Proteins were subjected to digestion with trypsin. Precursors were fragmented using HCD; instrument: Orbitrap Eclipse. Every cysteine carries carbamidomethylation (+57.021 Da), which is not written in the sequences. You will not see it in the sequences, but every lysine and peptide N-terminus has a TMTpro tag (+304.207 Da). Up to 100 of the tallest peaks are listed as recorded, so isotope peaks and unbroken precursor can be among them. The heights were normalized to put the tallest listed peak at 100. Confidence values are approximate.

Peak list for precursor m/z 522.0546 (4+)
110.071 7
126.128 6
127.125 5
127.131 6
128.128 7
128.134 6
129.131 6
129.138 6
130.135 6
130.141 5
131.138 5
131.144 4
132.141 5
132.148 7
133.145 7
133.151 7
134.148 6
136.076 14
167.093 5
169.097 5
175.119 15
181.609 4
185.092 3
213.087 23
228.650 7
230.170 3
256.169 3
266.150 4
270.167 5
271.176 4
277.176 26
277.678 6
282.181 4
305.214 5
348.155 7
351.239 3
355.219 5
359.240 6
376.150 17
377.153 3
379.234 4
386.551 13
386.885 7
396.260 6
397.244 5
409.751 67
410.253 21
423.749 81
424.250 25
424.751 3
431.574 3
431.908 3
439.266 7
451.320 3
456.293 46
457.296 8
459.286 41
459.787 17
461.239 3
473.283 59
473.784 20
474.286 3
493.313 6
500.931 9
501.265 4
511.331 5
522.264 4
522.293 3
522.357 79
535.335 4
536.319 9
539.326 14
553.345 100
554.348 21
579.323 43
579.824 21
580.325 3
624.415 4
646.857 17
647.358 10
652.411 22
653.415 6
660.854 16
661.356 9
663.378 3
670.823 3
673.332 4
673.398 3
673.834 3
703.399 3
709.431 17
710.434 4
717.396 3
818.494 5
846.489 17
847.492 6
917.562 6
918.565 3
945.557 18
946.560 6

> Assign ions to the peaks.
y1 +R (175.119), y3 +AL (359.240), y4 +P (456.293), y4 2+ (228.650), y5 +P (553.345), y5 2+ (277.176), b2 +PH (539.326), b2 2+ (270.167), b3 +L (652.411), b4 +G (709.431), b4 2+ (355.219), b5 +H (846.489), b5 2+ (423.749), b6 +V (945.557), b6 2+ (473.283), b8 2+ +PD (579.323), b8 3+ (386.551), b9 2+ +Y (660.854), b10 2+ +L (717.396), y2-NH3 (271.176), y4-NH3 (439.266), y5-NH3 (536.319), a2 (511.331), a3 (624.415), a5 (818.494), a6 (917.562), int PA (169.097), int PD-CO (185.092), int PD (213.087), int PPA (266.150), int PAL (282.181), int PDY (376.150), int PPAL (379.234), imm. H (110.071), imm. Y (136.076), cleaved tag (305.214), reporter ion (126.128), reporter ion (127.125), reporter ion (127.131), reporter ion (128.128), reporter ion (128.134), reporter ion (129.131), reporter ion (129.138), reporter ion (130.135), reporter ion (130.141), reporter ion (131.138), reporter ion (131.144), reporter ion (132.141), reporter ion (132.148), reporter ion (133.145), reporter ion (133.151), reporter ion (134.148), y5 2+ 13C (277.678), int PDY 13C (377.153), b8 3+ 13C (386.885), b5 2+ 13C (424.250), b5 2+ 13C2 (424.751), y4 13C (457.296), b6 2+ 13C (473.784), b6 2+ 13C2 (474.286), y5 13C (554.348), b8 2+ 13C (579.824), b8 2+ 13C2 (580.325), b3 13C (653.415), b9 2+ 13C (661.356), b4 13C (710.434), b5 13C (847.492), a6 13C (918.565), b6 13C (946.560)

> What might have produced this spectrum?
PHLGHVPDYLVPPALR - 99%

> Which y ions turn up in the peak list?
y1, y3, y4 and y5.